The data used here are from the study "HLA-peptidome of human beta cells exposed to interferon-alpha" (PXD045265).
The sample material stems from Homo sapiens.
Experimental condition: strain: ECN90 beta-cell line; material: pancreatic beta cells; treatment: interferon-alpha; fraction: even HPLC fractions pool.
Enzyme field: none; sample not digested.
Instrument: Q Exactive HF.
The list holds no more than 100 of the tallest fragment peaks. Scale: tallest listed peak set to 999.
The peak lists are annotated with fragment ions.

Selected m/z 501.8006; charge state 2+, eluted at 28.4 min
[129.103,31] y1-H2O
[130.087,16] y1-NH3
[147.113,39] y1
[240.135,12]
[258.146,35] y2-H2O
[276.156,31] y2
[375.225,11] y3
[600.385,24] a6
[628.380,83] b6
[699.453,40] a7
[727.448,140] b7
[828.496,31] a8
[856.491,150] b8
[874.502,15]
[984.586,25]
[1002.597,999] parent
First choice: AVRTSIVEK [99%]
Formula: C43H79N13O14
Theoretical neutral mass: 1001.5869 Da
Intensity explained: 97%
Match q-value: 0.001
Order not shown by the fragments: A1-I6